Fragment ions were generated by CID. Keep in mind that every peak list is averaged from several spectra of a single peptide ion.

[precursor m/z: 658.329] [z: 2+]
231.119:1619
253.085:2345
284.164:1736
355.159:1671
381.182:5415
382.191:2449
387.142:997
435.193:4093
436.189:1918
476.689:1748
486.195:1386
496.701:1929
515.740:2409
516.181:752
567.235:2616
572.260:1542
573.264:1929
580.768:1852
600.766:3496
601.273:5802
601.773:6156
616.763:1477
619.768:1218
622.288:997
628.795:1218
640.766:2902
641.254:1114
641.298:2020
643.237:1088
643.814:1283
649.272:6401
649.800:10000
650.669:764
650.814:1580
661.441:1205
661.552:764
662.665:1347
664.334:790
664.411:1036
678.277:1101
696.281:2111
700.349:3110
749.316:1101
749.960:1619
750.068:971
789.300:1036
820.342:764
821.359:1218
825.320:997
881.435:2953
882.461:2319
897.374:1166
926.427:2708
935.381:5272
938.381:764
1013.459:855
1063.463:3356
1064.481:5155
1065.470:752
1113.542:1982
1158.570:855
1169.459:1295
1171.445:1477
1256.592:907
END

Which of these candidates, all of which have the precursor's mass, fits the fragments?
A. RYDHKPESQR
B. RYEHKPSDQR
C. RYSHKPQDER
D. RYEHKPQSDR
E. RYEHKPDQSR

Option A. Matched b and y ions: 6 for A, 1 for B, 0 for C, 0 for D and 1 for E.

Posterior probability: 99%
Identified fragments:
  649.80 p-NH3^2
  435.19 b3
  700.35 b5
  881.44 y7
  926.43 b7
  436.19 b3 13C
  572.26 b4
  1013.46 b8